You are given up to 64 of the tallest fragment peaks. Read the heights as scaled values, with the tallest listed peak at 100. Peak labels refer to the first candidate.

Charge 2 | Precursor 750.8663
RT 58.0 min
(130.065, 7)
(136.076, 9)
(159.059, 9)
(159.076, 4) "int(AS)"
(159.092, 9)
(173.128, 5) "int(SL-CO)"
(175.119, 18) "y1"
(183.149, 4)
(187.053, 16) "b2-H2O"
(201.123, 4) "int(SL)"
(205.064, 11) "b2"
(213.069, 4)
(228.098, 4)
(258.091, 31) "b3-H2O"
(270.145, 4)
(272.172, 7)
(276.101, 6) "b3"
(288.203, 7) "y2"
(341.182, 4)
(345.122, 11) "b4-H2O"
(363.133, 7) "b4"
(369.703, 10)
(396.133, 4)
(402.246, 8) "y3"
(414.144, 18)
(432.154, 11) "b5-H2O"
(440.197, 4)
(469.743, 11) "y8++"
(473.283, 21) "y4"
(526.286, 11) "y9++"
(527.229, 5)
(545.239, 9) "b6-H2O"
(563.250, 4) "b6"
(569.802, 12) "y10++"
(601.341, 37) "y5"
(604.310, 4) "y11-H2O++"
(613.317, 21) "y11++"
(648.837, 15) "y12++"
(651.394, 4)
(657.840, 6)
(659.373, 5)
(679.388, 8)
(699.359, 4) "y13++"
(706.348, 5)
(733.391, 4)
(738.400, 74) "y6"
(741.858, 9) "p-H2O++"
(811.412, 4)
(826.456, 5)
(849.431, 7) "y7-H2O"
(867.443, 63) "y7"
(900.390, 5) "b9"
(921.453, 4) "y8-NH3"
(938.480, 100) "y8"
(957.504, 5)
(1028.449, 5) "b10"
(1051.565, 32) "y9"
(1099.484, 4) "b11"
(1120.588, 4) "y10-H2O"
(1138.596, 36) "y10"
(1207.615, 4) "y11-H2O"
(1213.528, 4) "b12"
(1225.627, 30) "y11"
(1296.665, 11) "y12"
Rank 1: CTASSLAEHQANLR
Reliability: 0.99
Competing matches: none
Mods: none; Formula: C60H101N21O22S; Monoisotopic mass: 1499.7151 Da; Intensity explained: 82%; Backbone bonds with an ion: 13 of 13; Source protein: Ras/Rap GTPase-activating protein SynGAP (Syngap1, F6SEU4); Species: Mus musculus

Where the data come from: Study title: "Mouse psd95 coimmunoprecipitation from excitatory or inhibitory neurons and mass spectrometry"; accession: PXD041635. Sample source (organism): Mus musculus. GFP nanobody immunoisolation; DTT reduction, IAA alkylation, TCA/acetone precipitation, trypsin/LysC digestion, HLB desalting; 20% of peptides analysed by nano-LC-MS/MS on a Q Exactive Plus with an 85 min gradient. The digestion used trypsin. How were the ions fragmented? By HCD.